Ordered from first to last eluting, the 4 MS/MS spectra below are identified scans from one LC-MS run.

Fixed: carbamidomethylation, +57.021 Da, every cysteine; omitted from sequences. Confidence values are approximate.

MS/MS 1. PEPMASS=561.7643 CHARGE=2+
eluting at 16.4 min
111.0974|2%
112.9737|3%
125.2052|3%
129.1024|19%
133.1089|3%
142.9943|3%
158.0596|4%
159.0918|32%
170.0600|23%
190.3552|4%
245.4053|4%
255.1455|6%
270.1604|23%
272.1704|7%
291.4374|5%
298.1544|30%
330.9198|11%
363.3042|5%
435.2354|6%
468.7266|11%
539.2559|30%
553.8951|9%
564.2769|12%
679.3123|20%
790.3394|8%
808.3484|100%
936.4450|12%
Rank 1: WKEDEYPR - 99%
Modifications: none
Peak labels:
- 808.3484: y6
- 159.0918: W immonium
- 298.1544: b2-17
- 679.3123: y5
- 564.2769: y4
- 936.4450: y7
- 468.7266: y7(2+)
- 790.3394: y6-18
- 272.1704: y2
- 435.2354: y3
- 255.1455: y2-17

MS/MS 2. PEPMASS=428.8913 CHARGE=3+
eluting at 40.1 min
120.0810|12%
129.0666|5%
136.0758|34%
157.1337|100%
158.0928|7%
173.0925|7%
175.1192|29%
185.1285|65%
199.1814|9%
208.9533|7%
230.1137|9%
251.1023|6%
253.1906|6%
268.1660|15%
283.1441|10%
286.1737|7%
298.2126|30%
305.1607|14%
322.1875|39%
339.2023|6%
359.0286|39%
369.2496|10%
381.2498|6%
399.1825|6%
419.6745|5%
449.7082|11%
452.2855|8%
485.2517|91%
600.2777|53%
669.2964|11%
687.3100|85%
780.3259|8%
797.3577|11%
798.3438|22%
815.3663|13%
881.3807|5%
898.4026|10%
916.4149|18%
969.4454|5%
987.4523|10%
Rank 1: ALLATQSDYFR - 99%
Modifications: none
Peak labels:
- 157.1337: a2
- 485.2517: y3
- 687.3100: y5
- 185.1285: b2
- 600.2777: y4
- 322.1875: y2
- 136.0758: Y immonium
- 298.2126: b3
- 175.1192: y1
- 798.3438: y6-17
- 916.4149: y7
- 268.1660: LAT-18 internal
- 305.1607: y2-17
- 815.3663: y6
- 120.0810: F immonium
- 669.2964: y5-18
- 797.3577: y6-18
- 449.7082: y7-18(2+)
- 987.4523: y8
- 369.2496: b4
- 898.4026: y7-18
- 230.1137: TQ internal
- 452.2855: b5-18
- 173.0925: AT internal
- 286.1737: LAT internal
- 158.0928: y1-17
- 399.1825: y6-18(2+)
- 969.4454: y8-18

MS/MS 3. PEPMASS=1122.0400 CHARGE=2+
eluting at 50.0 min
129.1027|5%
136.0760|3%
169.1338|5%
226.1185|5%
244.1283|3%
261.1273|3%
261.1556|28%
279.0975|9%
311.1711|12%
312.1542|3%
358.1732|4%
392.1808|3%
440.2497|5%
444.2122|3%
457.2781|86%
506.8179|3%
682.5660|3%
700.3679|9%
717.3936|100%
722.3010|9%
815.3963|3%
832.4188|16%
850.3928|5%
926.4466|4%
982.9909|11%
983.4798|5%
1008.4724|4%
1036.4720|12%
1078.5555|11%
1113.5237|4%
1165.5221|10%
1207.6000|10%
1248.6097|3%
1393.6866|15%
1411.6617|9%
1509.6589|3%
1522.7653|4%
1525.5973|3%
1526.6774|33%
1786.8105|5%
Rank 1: YDITNDKWEFVDPYPVNK - 99%
Modifications: none
Peak labels:
- 717.3936: y6
- 457.2781: y4
- 1526.6774: b12
- 261.1556: y2
- 832.4188: y7
- 1393.6866: y11
- 1036.4720: b8
- 311.1711: PVN internal
- 982.9909: y16(2+)
- 1078.5555: y9
- 1165.5221: b9
- 1207.6000: y10
- 700.3679: y6-17
- 279.0975: b2
- 1411.6617: b11
- 722.3010: b6
- 129.1027: y1-18
- 850.3928: b7
- 1786.8105: b14
- 440.2497: y4-17
- 926.4466: y15(2+)
- 1008.4724: a8
- 1113.5237: parent-17(2+)
- 358.1732: NDK internal
- 312.1542: VDP internal
- 815.3963: y7-17
- 1509.6589: b12-17
- 444.2122: DITN internal
- 392.1808: b3
- 136.0760: Y immonium
- 244.1283: y2-17

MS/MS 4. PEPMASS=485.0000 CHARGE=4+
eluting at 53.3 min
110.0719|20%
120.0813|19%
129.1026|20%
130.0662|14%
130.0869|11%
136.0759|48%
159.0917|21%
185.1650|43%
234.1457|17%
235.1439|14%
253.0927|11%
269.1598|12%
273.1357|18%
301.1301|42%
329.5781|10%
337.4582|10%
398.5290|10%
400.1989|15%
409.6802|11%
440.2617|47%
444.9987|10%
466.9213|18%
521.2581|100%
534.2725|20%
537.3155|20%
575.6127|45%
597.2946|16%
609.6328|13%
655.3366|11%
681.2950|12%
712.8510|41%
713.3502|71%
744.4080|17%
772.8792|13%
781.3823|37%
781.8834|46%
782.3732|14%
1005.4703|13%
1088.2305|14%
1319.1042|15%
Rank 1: LVYHDFFRDPLNWSK - 99%
Modifications: none
Peak labels:
- 521.2581: y12(3+)
- 713.3502: y11(2+) M+1
- 136.0759: Y immonium
- 781.8834: y12(2+) M+1
- 575.6127: y13(3+)
- 185.1650: a2
- 301.1301: YH internal
- 712.8510: y11(2+)
- 781.3823: y12(2+)
- 159.0917: W immonium
- 534.2725: y4
- 110.0719: H immonium
- 129.1026: y1-18
- 120.0813: F immonium
- 273.1357: YH-28 internal
- 744.4080: y6
- 234.1457: y2
- 597.2946: b9(2+)
- 400.1989: VYH internal
- 772.8792: y12-17(2+)
- 253.0927: HD internal
- 130.0869: y1-17
- 655.3366: y10(2+)
- 398.5290: b9(3+)

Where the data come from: The origin of the sample is Homo sapiens. For digestion, trypsin was used. Ion dissociation was performed by HCD.